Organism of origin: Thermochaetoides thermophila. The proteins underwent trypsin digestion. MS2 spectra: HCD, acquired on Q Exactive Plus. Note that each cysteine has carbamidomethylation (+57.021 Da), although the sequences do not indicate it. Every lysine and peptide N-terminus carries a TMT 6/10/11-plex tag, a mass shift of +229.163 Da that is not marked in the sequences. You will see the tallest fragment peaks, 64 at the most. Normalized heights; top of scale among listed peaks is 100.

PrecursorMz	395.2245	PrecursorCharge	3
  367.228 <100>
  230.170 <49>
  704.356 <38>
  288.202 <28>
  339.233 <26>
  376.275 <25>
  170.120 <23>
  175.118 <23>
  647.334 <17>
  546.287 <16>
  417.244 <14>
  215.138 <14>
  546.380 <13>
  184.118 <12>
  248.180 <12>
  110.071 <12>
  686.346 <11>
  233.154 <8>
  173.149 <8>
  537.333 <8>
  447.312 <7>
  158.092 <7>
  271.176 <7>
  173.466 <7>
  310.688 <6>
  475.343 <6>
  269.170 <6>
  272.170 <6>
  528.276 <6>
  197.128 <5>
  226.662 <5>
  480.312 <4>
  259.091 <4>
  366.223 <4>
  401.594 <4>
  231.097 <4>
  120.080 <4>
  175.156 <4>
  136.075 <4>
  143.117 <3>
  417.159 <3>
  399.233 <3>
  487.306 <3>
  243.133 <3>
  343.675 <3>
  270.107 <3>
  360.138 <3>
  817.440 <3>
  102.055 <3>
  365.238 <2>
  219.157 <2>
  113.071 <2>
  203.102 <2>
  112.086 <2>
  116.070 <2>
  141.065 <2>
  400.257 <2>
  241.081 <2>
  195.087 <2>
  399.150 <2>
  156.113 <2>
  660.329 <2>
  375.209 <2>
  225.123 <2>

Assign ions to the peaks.
102.055: imm(E), 110.071: imm(H), 112.086: imm(R-NH3), 158.092: y1-NH3, 175.118: y1, 184.118: b1++, 203.102: internal-TE-CO, 215.138: internal-EI-CO, 225.123: internal-EI-H2O, 230.170: cleaved tag, 231.097: internal-TE, 241.081: internal-EE-H2O, 243.133: internal-EI, 259.091: internal-EE, 269.170: b3++, 271.176: y2-NH3, 288.202: y2, 310.688: b4-H2O++, 339.233: a1, 343.675: y6-H2O++, 360.138: internal-TEE, 367.228: b1, 375.209: b5-H2O++, 399.233: y3-H2O, 417.159: internal-GTEE, 417.244: y3, 480.312: b2, 528.276: y4-H2O, 537.333: b3, 546.287: y4, 647.334: y5, 686.346: y6-H2O, 704.356: y6, 817.440: y7

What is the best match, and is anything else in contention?
HIGTEEIR (almost certain, 99%)